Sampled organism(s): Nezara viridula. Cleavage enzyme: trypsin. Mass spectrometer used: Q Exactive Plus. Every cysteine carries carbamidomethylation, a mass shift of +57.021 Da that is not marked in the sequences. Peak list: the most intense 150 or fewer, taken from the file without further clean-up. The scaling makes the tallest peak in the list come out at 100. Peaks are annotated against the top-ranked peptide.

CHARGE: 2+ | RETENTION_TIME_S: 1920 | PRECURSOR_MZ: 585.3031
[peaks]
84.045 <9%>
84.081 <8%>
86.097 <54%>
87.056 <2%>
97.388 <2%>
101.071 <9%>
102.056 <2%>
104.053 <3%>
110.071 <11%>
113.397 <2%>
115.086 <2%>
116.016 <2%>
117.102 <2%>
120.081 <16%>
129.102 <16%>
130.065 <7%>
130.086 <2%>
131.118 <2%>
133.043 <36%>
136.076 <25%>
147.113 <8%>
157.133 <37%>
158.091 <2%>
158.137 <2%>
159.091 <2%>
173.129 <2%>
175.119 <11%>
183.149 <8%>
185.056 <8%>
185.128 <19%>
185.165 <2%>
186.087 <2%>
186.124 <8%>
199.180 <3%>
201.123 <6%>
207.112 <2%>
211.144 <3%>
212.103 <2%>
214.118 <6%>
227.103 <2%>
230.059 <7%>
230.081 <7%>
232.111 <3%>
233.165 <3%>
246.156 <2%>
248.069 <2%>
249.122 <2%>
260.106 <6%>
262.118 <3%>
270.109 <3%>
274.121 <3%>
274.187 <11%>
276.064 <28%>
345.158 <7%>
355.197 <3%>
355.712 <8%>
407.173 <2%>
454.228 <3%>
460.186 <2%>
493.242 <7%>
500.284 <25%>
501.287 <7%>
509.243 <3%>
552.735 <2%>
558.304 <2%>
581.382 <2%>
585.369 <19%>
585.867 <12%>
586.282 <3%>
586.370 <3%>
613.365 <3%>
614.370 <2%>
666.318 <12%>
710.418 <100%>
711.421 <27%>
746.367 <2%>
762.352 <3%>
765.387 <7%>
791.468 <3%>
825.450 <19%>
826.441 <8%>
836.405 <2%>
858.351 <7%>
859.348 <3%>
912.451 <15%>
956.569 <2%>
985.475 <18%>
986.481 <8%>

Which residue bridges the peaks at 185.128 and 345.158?
Observed 160.030, residue mass 160.031, matched to cysteine (C) with carbamidomethylation.

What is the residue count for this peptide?
It contains 10 residues.

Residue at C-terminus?
R, that is, arginine.

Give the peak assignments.
175.119 y1 +R
274.187 y2 +V
500.284 y4 +PE
613.365 y5 +L
710.418 y6 +P
355.712 y6++
825.450 y7 +D
985.475 y8 +C
493.242 y8++
185.128 b2 +AL
345.158 b3 +C
460.186 b4 +D
158.091 y1-NH3
157.133 a2
183.149 internal PL-CO
211.144 internal PL
227.103 internal PE
248.069 internal CD-CO
274.121 internal LC
276.064 internal CD
84.045 imm(E-H2O)
86.097 imm(L/I)
102.056 imm(E)
133.043 imm(C(cam))
158.137 a2 13C
501.287 y4 13C
614.370 y5 13C
711.421 y6 13C
986.481 y8 13C

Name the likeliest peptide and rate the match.
ALCDPLPEVR - very strong, 99%

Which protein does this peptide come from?
TOG domain-containing protein (NEZAVI_LOCUS11281, A0A9P0HI52), residues 1993 to 2002.